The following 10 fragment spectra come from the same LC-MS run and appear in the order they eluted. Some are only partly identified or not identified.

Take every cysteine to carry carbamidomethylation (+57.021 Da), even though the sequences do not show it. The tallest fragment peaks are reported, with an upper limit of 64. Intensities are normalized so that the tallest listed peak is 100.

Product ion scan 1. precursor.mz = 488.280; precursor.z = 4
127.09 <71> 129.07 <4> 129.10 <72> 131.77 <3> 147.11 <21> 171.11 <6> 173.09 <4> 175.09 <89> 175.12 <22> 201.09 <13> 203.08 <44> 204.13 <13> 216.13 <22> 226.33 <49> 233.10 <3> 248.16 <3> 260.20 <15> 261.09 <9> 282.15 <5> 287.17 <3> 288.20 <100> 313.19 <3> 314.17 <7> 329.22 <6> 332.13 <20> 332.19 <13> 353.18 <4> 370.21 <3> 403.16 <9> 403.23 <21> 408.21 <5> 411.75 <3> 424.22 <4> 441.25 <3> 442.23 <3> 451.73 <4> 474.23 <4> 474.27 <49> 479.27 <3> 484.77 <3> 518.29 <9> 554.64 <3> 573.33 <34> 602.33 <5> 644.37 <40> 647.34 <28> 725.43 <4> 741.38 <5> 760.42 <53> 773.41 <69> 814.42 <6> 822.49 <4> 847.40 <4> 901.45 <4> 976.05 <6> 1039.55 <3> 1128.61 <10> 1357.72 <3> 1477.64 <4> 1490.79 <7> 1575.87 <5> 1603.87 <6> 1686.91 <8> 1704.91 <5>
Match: RAVSREDSVKPGAHLTVK - fairly confident, 90%
Assigned peaks:
127.09 <71>(?) 129.07 <4>(?) 129.10 <72>(y1-H2O) 131.77 <3>(?) 147.11 <21>(y1) 171.11 <6>(?) 173.09 <4>(?) 175.09 <89>(?) 175.12 <22>(?) 201.09 <13>(?) 203.08 <44>(?) 204.13 <13>(?) 216.13 <22>(?) 226.33 <49>(?) 233.10 <3>(?) 248.16 <3>(?) 260.20 <15>(?) 261.09 <9>(?) 282.15 <5>(?) 287.17 <3>(?) 288.20 <100>(?) 313.19 <3>(?) 314.17 <7>(?) 329.22 <6>(y3-H2O) 332.13 <20>(?) 332.19 <13>(?) 353.18 <4>(?) 370.21 <3>(?) 403.16 <9>(?) 403.23 <21>(y8-NH3++) 408.21 <5>(?) 411.75 <3>(y8++) 424.22 <4>(?) 441.25 <3>(?) 442.23 <3>(b8-H2O++) 451.73 <4>(?) 474.23 <4>(?) 474.27 <49>(?) 479.27 <3>(?) 484.77 <3>(?) 518.29 <9>(?) 554.64 <3>(?) 573.33 <34>(?) 602.33 <5>(?) 644.37 <40>(?) 647.34 <28>(?) 725.43 <4>(y7) 741.38 <5>(?) 760.42 <53>(y14-NH3++) 773.41 <69>(?) 814.42 <6>(b7) 822.49 <4>(y8) 847.40 <4>(?) 901.45 <4>(b8) 976.05 <6>(?) 1039.55 <3>(?) 1128.61 <10>(b10) 1357.72 <3>(?) 1477.64 <4>(?) 1490.79 <7>(b14) 1575.87 <5>(a15) 1603.87 <6>(b15) 1686.91 <8>(b16-H2O) 1704.91 <5>(b16)

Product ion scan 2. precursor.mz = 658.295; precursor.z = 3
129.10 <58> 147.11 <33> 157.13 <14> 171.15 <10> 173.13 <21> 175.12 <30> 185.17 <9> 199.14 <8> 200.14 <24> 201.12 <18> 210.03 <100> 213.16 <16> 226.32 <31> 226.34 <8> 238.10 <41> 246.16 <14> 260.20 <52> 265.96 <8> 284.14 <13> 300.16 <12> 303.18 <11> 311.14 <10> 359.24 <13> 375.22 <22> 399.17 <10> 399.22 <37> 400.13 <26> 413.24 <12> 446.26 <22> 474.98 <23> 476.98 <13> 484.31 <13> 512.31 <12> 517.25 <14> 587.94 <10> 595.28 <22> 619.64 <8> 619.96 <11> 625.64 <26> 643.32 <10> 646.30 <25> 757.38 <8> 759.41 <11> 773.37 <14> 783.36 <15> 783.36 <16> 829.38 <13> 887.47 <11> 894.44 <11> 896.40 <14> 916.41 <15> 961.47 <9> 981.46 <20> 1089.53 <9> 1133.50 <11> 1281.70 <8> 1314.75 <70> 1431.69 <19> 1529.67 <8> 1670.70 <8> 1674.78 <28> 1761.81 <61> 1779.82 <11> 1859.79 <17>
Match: SGGQVRDEYREDYDAGR - fairly confident, 90%
Assigned peaks:
129.10 <58>(?) 147.11 <33>(?) 157.13 <14>(?) 171.15 <10>(?) 173.13 <21>(?) 175.12 <30>(y1) 185.17 <9>(?) 199.14 <8>(?) 200.14 <24>(?) 201.12 <18>(?) 210.03 <100>(?) 213.16 <16>(?) 226.32 <31>(?) 226.34 <8>(?) 238.10 <41>(?) 246.16 <14>(?) 260.20 <52>(?) 265.96 <8>(?) 284.14 <13>(?) 300.16 <12>(?) 303.18 <11>(y3) 311.14 <10>(?) 359.24 <13>(?) 375.22 <22>(?) 399.17 <10>(?) 399.22 <37>(?) 400.13 <26>(?) 413.24 <12>(?) 446.26 <22>(?) 474.98 <23>(?) 476.98 <13>(?) 484.31 <13>(?) 512.31 <12>(?) 517.25 <14>(?) 587.94 <10>(?) 595.28 <22>(?) 619.64 <8>(?) 619.96 <11>(?) 625.64 <26>(?) 643.32 <10>(?) 646.30 <25>(?) 757.38 <8>(?) 759.41 <11>(?) 773.37 <14>(?) 783.36 <15>(?) 783.36 <16>(?) 829.38 <13>(b8) 887.47 <11>(?) 894.44 <11>(?) 896.40 <14>(?) 916.41 <15>(?) 961.47 <9>(?) 981.46 <20>(?) 1089.53 <9>(?) 1133.50 <11>(?) 1281.70 <8>(?) 1314.75 <70>(?) 1431.69 <19>(?) 1529.67 <8>(?) 1670.70 <8>(b14) 1674.78 <28>(?) 1761.81 <61>(?) 1779.82 <11>(?) 1859.79 <17>(?)

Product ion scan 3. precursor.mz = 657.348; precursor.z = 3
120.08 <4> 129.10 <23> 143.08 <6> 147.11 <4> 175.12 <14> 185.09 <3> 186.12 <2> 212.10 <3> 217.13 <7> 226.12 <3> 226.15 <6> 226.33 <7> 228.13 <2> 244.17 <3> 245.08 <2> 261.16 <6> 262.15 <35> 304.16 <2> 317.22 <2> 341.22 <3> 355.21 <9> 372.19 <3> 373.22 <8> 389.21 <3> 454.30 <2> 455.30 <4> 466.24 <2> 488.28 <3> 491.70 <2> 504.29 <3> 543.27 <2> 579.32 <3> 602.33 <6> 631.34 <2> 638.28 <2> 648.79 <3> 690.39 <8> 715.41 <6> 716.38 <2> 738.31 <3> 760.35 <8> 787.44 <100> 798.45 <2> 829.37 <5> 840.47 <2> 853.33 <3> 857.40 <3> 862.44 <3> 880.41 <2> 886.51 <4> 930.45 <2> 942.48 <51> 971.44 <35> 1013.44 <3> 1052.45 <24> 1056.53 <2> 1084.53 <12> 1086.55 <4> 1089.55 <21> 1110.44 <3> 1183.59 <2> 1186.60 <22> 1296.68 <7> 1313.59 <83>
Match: AASGTKEDPNLVPSVSNKR - confident, 99%
Assigned peaks:
120.08 <4>(?) 129.10 <23>(?) 143.08 <6>(b2) 147.11 <4>(?) 175.12 <14>(y1) 185.09 <3>(?) 186.12 <2>(?) 212.10 <3>(b3-H2O) 217.13 <7>(?) 226.12 <3>(?) 226.15 <6>(?) 226.33 <7>(?) 228.13 <2>(?) 244.17 <3>(?) 245.08 <2>(?) 261.16 <6>(?) 262.15 <35>(?) 304.16 <2>(?) 317.22 <2>(?) 341.22 <3>(?) 355.21 <9>(?) 372.19 <3>(?) 373.22 <8>(?) 389.21 <3>(?) 454.30 <2>(?) 455.30 <4>(?) 466.24 <2>(?) 488.28 <3>(?) 491.70 <2>(?) 504.29 <3>(y4) 543.27 <2>(?) 579.32 <3>(?) 602.33 <6>(?) 631.34 <2>(?) 638.28 <2>(?) 648.79 <3>(?) 690.39 <8>(y6) 715.41 <6>(?) 716.38 <2>(?) 738.31 <3>(?) 760.35 <8>(b8) 787.44 <100>(y7) 798.45 <2>(?) 829.37 <5>(?) 840.47 <2>(?) 853.33 <3>(?) 857.40 <3>(b9) 862.44 <3>(?) 880.41 <2>(?) 886.51 <4>(y8) 930.45 <2>(?) 942.48 <51>(?) 971.44 <35>(b10) 1013.44 <3>(?) 1052.45 <24>(?) 1056.53 <2>(a11) 1084.53 <12>(b11) 1086.55 <4>(?) 1089.55 <21>(?) 1110.44 <3>(?) 1183.59 <2>(b12) 1186.60 <22>(?) 1296.68 <7>(?) 1313.59 <83>(?)
Looks chimeric with: KPFPEHLYQR/2 at m/z 657.85, with 226.15 = b2, 373.22 = b3, 466.24 = y3, 579.32 = y4, 716.38 = y5, 942.48 = y7, 1089.55 = y8, 1186.60 = y9

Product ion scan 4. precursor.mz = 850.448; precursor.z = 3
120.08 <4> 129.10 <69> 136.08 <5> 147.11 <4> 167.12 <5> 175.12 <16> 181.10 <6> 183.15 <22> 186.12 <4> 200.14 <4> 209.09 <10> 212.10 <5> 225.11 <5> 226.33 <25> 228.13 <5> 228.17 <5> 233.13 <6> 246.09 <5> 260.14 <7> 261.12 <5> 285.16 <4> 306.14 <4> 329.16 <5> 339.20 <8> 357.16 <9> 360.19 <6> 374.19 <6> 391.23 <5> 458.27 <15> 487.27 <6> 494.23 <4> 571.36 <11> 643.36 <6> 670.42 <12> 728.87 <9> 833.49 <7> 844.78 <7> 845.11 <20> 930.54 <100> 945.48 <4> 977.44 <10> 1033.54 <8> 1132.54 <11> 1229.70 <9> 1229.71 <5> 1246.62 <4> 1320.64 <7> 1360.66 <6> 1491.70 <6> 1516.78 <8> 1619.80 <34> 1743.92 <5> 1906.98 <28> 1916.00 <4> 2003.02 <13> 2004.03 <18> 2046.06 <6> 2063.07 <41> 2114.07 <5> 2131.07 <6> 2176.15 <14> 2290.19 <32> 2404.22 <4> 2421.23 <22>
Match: KMNLGVGAYRDDNGKPYVLPSVR - confident, 99%
Assigned peaks:
120.08 <4>(?) 129.10 <69>(?) 136.08 <5>(immonium Y) 147.11 <4>(?) 167.12 <5>(?) 175.12 <16>(y1) 181.10 <6>(?) 183.15 <22>(?) 186.12 <4>(int GK) 200.14 <4>(int NL-CO) 209.09 <10>(?) 212.10 <5>(?) 225.11 <5>(?) 226.33 <25>(?) 228.13 <5>(int NL) 228.17 <5>(?) 233.13 <6>(int PY-CO) 246.09 <5>(int MN) 260.14 <7>(b2) 261.12 <5>(int PY) 285.16 <4>(int NLG) 306.14 <4>(?) 329.16 <5>(?) 339.20 <8>(?) 357.16 <9>(b3-NH3) 360.19 <6>(int PYV) 374.19 <6>(b3) 391.23 <5>(?) 458.27 <15>(y4) 487.27 <6>(b4) 494.23 <4>(?) 571.36 <11>(y5) 643.36 <6>(b6) 670.42 <12>(y6) 728.87 <9>(?) 833.49 <7>(y7) 844.78 <7>(precursor-NH3+++) 845.11 <20>(precursor-NH3+++ M+1) 930.54 <100>(y8) 945.48 <4>(y17-NH3++) 977.44 <10>(?) 1033.54 <8>(?) 1132.54 <11>(?) 1229.70 <9>(y11) 1229.71 <5>(?) 1246.62 <4>(?) 1320.64 <7>(b12) 1360.66 <6>(?) 1491.70 <6>(b14) 1516.78 <8>(?) 1619.80 <34>(b15) 1743.92 <5>(?) 1906.98 <28>(y17) 1916.00 <4>(?) 2003.02 <13>(?) 2004.03 <18>(?) 2046.06 <6>(?) 2063.07 <41>(y19) 2114.07 <5>(?) 2131.07 <6>(?) 2176.15 <14>(y20) 2290.19 <32>(y21) 2404.22 <4>(y22-NH3) 2421.23 <22>(y22)

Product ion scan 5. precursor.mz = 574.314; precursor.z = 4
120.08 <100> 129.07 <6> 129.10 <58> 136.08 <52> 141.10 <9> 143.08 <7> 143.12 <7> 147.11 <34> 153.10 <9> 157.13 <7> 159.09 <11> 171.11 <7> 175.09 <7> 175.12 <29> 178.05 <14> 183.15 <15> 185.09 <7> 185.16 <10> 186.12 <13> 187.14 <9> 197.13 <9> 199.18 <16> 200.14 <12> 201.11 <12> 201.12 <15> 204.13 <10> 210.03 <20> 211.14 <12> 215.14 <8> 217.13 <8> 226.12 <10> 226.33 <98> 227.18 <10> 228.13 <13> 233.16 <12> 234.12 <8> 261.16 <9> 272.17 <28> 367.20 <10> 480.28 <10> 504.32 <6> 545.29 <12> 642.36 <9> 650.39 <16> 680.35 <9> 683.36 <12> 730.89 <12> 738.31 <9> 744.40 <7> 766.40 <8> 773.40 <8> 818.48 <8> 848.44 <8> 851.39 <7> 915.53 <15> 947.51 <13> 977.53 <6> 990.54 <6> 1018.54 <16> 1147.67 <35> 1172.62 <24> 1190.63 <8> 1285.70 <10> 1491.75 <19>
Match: LPMASSLEHGKDLPSVQLLMK - fairly confident, 90%
Assigned peaks:
120.08 <100>(?) 129.07 <6>(?) 129.10 <58>(y1-H2O) 136.08 <52>(?) 141.10 <9>(?) 143.08 <7>(?) 143.12 <7>(?) 147.11 <34>(y1) 153.10 <9>(?) 157.13 <7>(?) 159.09 <11>(?) 171.11 <7>(?) 175.09 <7>(?) 175.12 <29>(?) 178.05 <14>(?) 183.15 <15>(a2) 185.09 <7>(?) 185.16 <10>(?) 186.12 <13>(?) 187.14 <9>(?) 197.13 <9>(?) 199.18 <16>(?) 200.14 <12>(?) 201.11 <12>(?) 201.12 <15>(?) 204.13 <10>(?) 210.03 <20>(?) 211.14 <12>(b2) 215.14 <8>(?) 217.13 <8>(?) 226.12 <10>(?) 226.33 <98>(?) 227.18 <10>(?) 228.13 <13>(?) 233.16 <12>(?) 234.12 <8>(?) 261.16 <9>(?) 272.17 <28>(?) 367.20 <10>(?) 480.28 <10>(?) 504.32 <6>(y4) 545.29 <12>(?) 642.36 <9>(?) 650.39 <16>(?) 680.35 <9>(?) 683.36 <12>(?) 730.89 <12>(?) 738.31 <9>(?) 744.40 <7>(?) 766.40 <8>(?) 773.40 <8>(b15-H2O++) 818.48 <8>(y7) 848.44 <8>(?) 851.39 <7>(?) 915.53 <15>(y8) 947.51 <13>(?) 977.53 <6>(?) 990.54 <6>(?) 1018.54 <16>(?) 1147.67 <35>(?) 1172.62 <24>(?) 1190.63 <8>(?) 1285.70 <10>(?) 1491.75 <19>(?)

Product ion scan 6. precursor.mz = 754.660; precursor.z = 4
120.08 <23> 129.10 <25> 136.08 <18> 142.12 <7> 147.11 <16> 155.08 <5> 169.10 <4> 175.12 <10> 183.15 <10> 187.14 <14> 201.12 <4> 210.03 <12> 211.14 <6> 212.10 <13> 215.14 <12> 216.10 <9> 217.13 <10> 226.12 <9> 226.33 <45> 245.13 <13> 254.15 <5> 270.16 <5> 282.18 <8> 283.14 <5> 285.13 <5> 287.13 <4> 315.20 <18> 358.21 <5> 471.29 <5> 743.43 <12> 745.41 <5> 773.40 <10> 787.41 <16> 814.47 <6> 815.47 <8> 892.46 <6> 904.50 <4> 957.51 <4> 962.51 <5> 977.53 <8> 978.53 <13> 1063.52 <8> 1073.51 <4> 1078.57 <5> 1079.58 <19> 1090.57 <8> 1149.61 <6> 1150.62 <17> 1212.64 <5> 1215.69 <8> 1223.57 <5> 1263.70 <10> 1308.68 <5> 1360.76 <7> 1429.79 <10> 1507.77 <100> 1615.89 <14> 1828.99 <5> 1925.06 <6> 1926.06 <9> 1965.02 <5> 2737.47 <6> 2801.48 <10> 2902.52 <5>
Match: LTGM[Oxidation]AFRVPTPNVSVVDLTCRLEKPAK - fairly confident, 90%
Assigned peaks:
120.08 <23>(immonium F) 129.10 <25>(y1-H2O) 136.08 <18>(?) 142.12 <7>(?) 147.11 <16>(y1) 155.08 <5>(?) 169.10 <4>(?) 175.12 <10>(?) 183.15 <10>(?) 187.14 <14>(a2) 201.12 <4>(y2-NH3) 210.03 <12>(?) 211.14 <6>(?) 212.10 <13>(?) 215.14 <12>(b2) 216.10 <9>(?) 217.13 <10>(?) 226.12 <9>(?) 226.33 <45>(?) 245.13 <13>(?) 254.15 <5>(b3-H2O) 270.16 <5>(?) 282.18 <8>(?) 283.14 <5>(?) 285.13 <5>(?) 287.13 <4>(?) 315.20 <18>(y3) 358.21 <5>(?) 471.29 <5>(?) 743.43 <12>(?) 745.41 <5>(?) 773.40 <10>(?) 787.41 <16>(?) 814.47 <6>(?) 815.47 <8>(?) 892.46 <6>(b8) 904.50 <4>(?) 957.51 <4>(b18++) 962.51 <5>(?) 977.53 <8>(?) 978.53 <13>(?) 1063.52 <8>(?) 1073.51 <4>(?) 1078.57 <5>(?) 1079.58 <19>(?) 1090.57 <8>(b10) 1149.61 <6>(?) 1150.62 <17>(?) 1212.64 <5>(?) 1215.69 <8>(y10) 1223.57 <5>(?) 1263.70 <10>(y22++) 1308.68 <5>(?) 1360.76 <7>(?) 1429.79 <10>(y12) 1507.77 <100>(?) 1615.89 <14>(y14) 1828.99 <5>(y16) 1925.06 <6>(?) 1926.06 <9>(y17) 1965.02 <5>(?) 2737.47 <6>(y25-CH4SO) 2801.48 <10>(y25) 2902.52 <5>(y26)

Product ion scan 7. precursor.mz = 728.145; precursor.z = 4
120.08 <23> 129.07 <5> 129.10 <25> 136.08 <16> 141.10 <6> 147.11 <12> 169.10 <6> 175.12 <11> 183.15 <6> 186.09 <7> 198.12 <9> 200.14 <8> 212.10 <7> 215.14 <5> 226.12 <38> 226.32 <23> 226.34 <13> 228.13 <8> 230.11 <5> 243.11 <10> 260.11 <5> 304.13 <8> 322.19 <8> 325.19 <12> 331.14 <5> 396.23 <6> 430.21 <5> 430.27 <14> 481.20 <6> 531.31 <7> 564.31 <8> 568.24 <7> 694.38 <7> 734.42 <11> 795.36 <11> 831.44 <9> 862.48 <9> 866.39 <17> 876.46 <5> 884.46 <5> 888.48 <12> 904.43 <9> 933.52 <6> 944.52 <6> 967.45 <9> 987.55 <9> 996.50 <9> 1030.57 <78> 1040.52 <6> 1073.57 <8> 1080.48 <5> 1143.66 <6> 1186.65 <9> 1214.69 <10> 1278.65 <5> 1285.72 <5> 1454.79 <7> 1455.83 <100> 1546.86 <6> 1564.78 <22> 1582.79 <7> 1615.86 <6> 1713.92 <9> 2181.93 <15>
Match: QTVNRGPGLGSTQGQTIALPAQGLIEFR - fairly confident, 90%
Assigned peaks:
120.08 <23>(immonium F) 129.07 <5>(?) 129.10 <25>(?) 136.08 <16>(?) 141.10 <6>(?) 147.11 <12>(?) 169.10 <6>(?) 175.12 <11>(y1) 183.15 <6>(?) 186.09 <7>(?) 198.12 <9>(?) 200.14 <8>(?) 212.10 <7>(b2-H2O) 215.14 <5>(?) 226.12 <38>(y3++) 226.32 <23>(?) 226.34 <13>(?) 228.13 <8>(int GLG) 230.11 <5>(b2) 243.11 <10>(?) 260.11 <5>(?) 304.13 <8>(?) 322.19 <8>(y2) 325.19 <12>(int GPGL) 331.14 <5>(?) 396.23 <6>(?) 430.21 <5>(?) 430.27 <14>(?) 481.20 <6>(?) 531.31 <7>(?) 564.31 <8>(y4) 568.24 <7>(?) 694.38 <7>(?) 734.42 <11>(y6) 795.36 <11>(?) 831.44 <9>(?) 862.48 <9>(y7) 866.39 <17>(?) 876.46 <5>(?) 884.46 <5>(?) 888.48 <12>(?) 904.43 <9>(?) 933.52 <6>(y8) 944.52 <6>(?) 967.45 <9>(?) 987.55 <9>(?) 996.50 <9>(?) 1030.57 <78>(y9) 1040.52 <6>(?) 1073.57 <8>(?) 1080.48 <5>(?) 1143.66 <6>(y10) 1186.65 <9>(?) 1214.69 <10>(y11) 1278.65 <5>(b13-H2O) 1285.72 <5>(?) 1454.79 <7>(?) 1455.83 <100>(?) 1546.86 <6>(?) 1564.78 <22>(b16-H2O) 1582.79 <7>(b16) 1615.86 <6>(?) 1713.92 <9>(?) 2181.93 <15>(?)
Looks chimeric with: VDHESLNATPQVAMQVLEIHYTPSVK/4 at m/z 727.37, with 147.11 = y1, 430.27 = y4, 481.20 = b4, 531.31 = y5, 568.24 = b5, 795.36 = b7, 831.44 = y7, 944.52 = y8, 967.45 = b9, 1073.57 = y9, 1186.65 = y10, 1285.72 = y11, 1615.86 = y14

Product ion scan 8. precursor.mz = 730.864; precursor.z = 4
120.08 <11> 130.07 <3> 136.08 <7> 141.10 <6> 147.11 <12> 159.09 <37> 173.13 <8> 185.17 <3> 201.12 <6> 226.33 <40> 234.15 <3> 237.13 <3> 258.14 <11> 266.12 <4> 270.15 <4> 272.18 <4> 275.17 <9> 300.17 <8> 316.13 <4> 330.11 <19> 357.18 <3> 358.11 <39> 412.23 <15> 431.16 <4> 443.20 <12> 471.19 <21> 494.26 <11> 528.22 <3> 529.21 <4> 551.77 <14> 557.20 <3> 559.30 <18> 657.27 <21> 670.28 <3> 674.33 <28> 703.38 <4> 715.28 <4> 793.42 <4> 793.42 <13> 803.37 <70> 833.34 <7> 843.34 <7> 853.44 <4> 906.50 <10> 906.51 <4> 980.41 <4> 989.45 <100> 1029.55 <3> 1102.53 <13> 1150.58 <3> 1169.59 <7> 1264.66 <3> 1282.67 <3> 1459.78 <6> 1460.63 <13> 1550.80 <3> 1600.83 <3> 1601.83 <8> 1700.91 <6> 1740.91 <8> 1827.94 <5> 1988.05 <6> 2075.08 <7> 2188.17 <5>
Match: VHCCLYFISPTGHSLRPLDLEFMK - leaning, 80%; else VHCCLYFIPATGHSLRPLDIEFM[Oxidation]K - doubtful, 10%
Another sequence also explains some of the peaks.
Assigned peaks for the first candidate:
120.08 <11>(immonium F) 130.07 <3>(?) 136.08 <7>(immonium Y) 141.10 <6>(?) 147.11 <12>(y1) 159.09 <37>(?) 173.13 <8>(?) 185.17 <3>(?) 201.12 <6>(?) 226.33 <40>(?) 234.15 <3>(?) 237.13 <3>(b2) 258.14 <11>(?) 266.12 <4>(?) 270.15 <4>(?) 272.18 <4>(?) 275.17 <9>(?) 300.17 <8>(?) 316.13 <4>(?) 330.11 <19>(?) 357.18 <3>(?) 358.11 <39>(?) 412.23 <15>(?) 431.16 <4>(?) 443.20 <12>(?) 471.19 <21>(?) 494.26 <11>(?) 528.22 <3>(?) 529.21 <4>(?) 551.77 <14>(?) 557.20 <3>(b4) 559.30 <18>(?) 657.27 <21>(?) 670.28 <3>(b5) 674.33 <28>(?) 703.38 <4>(?) 715.28 <4>(?) 793.42 <4>(?) 793.42 <13>(?) 803.37 <70>(?) 833.34 <7>(b6) 843.34 <7>(?) 853.44 <4>(?) 906.50 <10>(?) 906.51 <4>(?) 980.41 <4>(b7) 989.45 <100>(?) 1029.55 <3>(?) 1102.53 <13>(?) 1150.58 <3>(?) 1169.59 <7>(?) 1264.66 <3>(?) 1282.67 <3>(?) 1459.78 <6>(?) 1460.63 <13>(?) 1550.80 <3>(?) 1600.83 <3>(?) 1601.83 <8>(?) 1700.91 <6>(?) 1740.91 <8>(y15) 1827.94 <5>(y16) 1988.05 <6>(?) 2075.08 <7>(?) 2188.17 <5>(?)
Looks chimeric with: LSSSIVHEIDSILGNKPYSK/3 at m/z 729.73, with 201.12 = b2, 234.15 = y2, 494.26 = y4, 793.42 = y7, 853.44 = b8, 906.50 = y8, 1600.83 = y14

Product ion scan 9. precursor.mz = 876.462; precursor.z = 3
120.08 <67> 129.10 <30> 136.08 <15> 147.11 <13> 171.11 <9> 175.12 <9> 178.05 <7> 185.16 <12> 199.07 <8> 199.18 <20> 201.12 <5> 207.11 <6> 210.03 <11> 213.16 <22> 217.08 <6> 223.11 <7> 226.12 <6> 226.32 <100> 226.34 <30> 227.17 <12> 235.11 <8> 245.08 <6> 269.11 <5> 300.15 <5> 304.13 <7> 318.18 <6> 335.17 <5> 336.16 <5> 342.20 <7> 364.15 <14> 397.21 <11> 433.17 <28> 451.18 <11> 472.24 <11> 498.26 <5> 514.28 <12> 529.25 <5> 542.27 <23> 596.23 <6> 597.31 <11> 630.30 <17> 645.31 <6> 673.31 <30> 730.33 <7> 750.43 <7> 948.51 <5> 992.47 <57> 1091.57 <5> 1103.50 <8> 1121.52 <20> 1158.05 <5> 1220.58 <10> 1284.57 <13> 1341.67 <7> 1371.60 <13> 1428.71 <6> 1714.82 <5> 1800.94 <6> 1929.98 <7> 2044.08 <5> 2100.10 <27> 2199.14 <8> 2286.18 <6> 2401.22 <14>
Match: ILDSVGIEADDERLNKVISELNGK - fairly confident, 90%
Assigned peaks:
120.08 <67>(?) 129.10 <30>(y1-H2O) 136.08 <15>(?) 147.11 <13>(y1) 171.11 <9>(?) 175.12 <9>(?) 178.05 <7>(?) 185.16 <12>(?) 199.07 <8>(?) 199.18 <20>(a2) 201.12 <5>(?) 207.11 <6>(?) 210.03 <11>(?) 213.16 <22>(?) 217.08 <6>(?) 223.11 <7>(?) 226.12 <6>(?) 226.32 <100>(?) 226.34 <30>(?) 227.17 <12>(b2) 235.11 <8>(?) 245.08 <6>(?) 269.11 <5>(?) 300.15 <5>(?) 304.13 <7>(?) 318.18 <6>(y3) 335.17 <5>(?) 336.16 <5>(?) 342.20 <7>(b3) 364.15 <14>(?) 397.21 <11>(?) 433.17 <28>(?) 451.18 <11>(?) 472.24 <11>(?) 498.26 <5>(?) 514.28 <12>(?) 529.25 <5>(?) 542.27 <23>(?) 596.23 <6>(?) 597.31 <11>(?) 630.30 <17>(?) 645.31 <6>(?) 673.31 <30>(?) 730.33 <7>(?) 750.43 <7>(y13++) 948.51 <5>(?) 992.47 <57>(?) 1091.57 <5>(y20-NH3++) 1103.50 <8>(?) 1121.52 <20>(?) 1158.05 <5>(?) 1220.58 <10>(?) 1284.57 <13>(?) 1341.67 <7>(?) 1371.60 <13>(?) 1428.71 <6>(?) 1714.82 <5>(?) 1800.94 <6>(y16) 1929.98 <7>(y17) 2044.08 <5>(?) 2100.10 <27>(y19) 2199.14 <8>(?) 2286.18 <6>(y21) 2401.22 <14>(y22)

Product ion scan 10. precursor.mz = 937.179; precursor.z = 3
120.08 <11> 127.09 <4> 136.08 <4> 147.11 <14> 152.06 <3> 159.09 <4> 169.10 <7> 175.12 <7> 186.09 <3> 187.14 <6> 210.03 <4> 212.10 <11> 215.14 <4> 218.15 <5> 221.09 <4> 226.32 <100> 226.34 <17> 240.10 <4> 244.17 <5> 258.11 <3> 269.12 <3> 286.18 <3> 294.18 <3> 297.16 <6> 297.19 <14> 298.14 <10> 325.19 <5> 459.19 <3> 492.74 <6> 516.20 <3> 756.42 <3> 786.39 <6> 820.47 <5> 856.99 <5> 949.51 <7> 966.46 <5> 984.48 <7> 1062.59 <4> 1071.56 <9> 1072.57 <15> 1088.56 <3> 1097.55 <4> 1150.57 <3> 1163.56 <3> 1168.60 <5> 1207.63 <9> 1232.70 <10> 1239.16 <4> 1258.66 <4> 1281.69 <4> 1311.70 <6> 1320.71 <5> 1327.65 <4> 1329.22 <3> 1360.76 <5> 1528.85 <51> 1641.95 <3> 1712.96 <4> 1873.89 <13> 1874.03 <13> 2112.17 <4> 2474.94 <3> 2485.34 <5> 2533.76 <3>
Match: GPGLGSTQGQTIALPAQGLIEFRDALAK - confident, 99%
Assigned peaks:
120.08 <11>(immonium F) 127.09 <4>(a2) 136.08 <4>(?) 147.11 <14>(y1) 152.06 <3>(?) 159.09 <4>(?) 169.10 <7>(?) 175.12 <7>(?) 186.09 <3>(?) 187.14 <6>(?) 210.03 <4>(?) 212.10 <11>(b3) 215.14 <4>(?) 218.15 <5>(y2) 221.09 <4>(?) 226.32 <100>(?) 226.34 <17>(?) 240.10 <4>(?) 244.17 <5>(?) 258.11 <3>(?) 269.12 <3>(?) 286.18 <3>(int TIA) 294.18 <3>(?) 297.16 <6>(int PAQ) 297.19 <14>(a4) 298.14 <10>(?) 325.19 <5>(b4) 459.19 <3>(?) 492.74 <6>(?) 516.20 <3>(?) 756.42 <3>(y14-NH3++) 786.39 <6>(?) 820.47 <5>(y7) 856.99 <5>(y16++) 949.51 <7>(y8) 966.46 <5>(b11-H2O) 984.48 <7>(b11) 1062.59 <4>(y9) 1071.56 <9>(?) 1072.57 <15>(?) 1088.56 <3>(?) 1097.55 <4>(?) 1150.57 <3>(?) 1163.56 <3>(?) 1168.60 <5>(b13) 1207.63 <9>(?) 1232.70 <10>(y11) 1239.16 <4>(?) 1258.66 <4>(?) 1281.69 <4>(b14) 1311.70 <6>(?) 1320.71 <5>(?) 1327.65 <4>(?) 1329.22 <3>(?) 1360.76 <5>(y12) 1528.85 <51>(y14) 1641.95 <3>(y15) 1712.96 <4>(y16) 1873.89 <13>(?) 1874.03 <13>(?) 2112.17 <4>(y20) 2474.94 <3>(?) 2485.34 <5>(y24) 2533.76 <3>(?)

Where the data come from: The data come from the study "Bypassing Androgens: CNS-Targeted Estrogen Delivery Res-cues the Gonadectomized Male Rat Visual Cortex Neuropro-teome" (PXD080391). The biological material was derived from Rattus norvegicus. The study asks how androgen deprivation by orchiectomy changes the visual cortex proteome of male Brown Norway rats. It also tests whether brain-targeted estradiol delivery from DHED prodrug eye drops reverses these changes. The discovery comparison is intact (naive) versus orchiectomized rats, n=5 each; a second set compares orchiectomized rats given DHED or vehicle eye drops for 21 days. Sample conditions: strain: Brown Norway; material: visual cortex. Enzymatic digestion was performed using trypsin. Spectra from Orbitrap Exploris 480.